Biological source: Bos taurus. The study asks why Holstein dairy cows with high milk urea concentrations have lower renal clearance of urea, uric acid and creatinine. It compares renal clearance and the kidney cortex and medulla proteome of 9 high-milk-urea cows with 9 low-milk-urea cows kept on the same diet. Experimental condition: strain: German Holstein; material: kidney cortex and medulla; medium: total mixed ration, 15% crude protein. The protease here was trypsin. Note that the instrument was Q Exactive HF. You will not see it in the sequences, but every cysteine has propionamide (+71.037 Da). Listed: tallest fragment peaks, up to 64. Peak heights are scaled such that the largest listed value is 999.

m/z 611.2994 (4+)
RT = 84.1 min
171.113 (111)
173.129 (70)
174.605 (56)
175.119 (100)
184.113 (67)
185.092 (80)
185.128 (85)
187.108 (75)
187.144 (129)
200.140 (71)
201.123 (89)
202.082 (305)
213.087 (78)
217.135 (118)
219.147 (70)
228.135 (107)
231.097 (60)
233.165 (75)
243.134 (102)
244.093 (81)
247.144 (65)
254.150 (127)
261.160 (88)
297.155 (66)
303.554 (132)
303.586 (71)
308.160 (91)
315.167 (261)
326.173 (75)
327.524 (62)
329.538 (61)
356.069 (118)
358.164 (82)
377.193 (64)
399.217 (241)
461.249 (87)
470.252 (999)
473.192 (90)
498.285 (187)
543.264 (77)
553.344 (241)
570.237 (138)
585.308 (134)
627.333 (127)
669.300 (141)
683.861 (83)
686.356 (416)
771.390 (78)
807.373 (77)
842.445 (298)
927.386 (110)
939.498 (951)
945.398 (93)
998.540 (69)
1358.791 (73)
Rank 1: ETIEDVEEMLSNLPGVTSVHSR (90%)
Modifications: none | Chemical formula: C102H168N28O39S | Monoisotopic mass: 2441.1744 Da | Precursor error: -2.4 ppm | Share of listed intensity explained: 62% | Backbone bonds with an ion: 8 of 21 | From protein: 26S proteasome non-ATPase regulatory subunit 13 (PSMD13, Q5E964) | Observed mass: 2441.168 Da | Residues whose order the peaks leave open: E1-T2, I3-E8, M9-L10, S11-L13, G15-V16, S18-S21
Fragment annotation: internal LS-CO = 173.129; y1 = 175.119; internal SV = 187.108; internal NL-CO = 200.140; internal LS = 201.123; internal SN = 202.082; b2-H2O = 213.087; internal NL = 228.135; b2 = 231.097; internal IE = 243.134; internal PGV = 254.150; internal LSN-H2O = 297.155; internal LSN = 315.167; b3-H2O = 326.173; y9-H2O++ = 461.249; y9++ = 470.252; b5-H2O = 570.237; y5 = 585.308; y12++ = 627.333; y6 = 686.356; y8 = 842.445; b8-H2O = 927.386; y9 = 939.498; b8 = 945.398